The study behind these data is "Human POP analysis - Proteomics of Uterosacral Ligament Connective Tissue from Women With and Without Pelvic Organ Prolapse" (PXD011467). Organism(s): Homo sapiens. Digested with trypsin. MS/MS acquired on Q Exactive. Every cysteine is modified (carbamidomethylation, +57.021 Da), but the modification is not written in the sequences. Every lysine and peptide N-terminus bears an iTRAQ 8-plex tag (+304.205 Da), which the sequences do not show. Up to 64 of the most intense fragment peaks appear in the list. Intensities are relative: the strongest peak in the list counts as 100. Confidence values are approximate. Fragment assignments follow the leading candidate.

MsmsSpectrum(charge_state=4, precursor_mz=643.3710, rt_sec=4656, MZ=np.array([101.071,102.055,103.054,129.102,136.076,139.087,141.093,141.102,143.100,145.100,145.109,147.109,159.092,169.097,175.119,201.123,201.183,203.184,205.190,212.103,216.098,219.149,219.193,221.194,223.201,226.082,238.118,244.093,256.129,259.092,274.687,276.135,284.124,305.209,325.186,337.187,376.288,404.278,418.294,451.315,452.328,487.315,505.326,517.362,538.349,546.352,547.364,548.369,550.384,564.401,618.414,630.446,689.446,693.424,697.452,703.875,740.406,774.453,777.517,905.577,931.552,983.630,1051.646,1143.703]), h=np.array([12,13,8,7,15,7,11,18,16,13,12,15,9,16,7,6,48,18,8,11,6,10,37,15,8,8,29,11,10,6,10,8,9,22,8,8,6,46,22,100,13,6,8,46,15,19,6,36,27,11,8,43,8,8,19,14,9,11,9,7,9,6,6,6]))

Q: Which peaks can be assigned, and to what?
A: 451.315: y1 +K; 550.384: y2 +V; 697.452: y3 +F; 1051.646: y7; 404.278: b1 +V; 517.362: b2 +L; 630.446: b3 +I; 777.517: b4 +F; 905.577: b5 +Q; 376.288: a1; 238.118: PAS-H2O internal; 256.129: PAS internal; 101.071: Q immonium; 102.055: E immonium; 305.209: cleaved tag

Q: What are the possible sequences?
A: VLIFQEENEIPASVFVK (99%)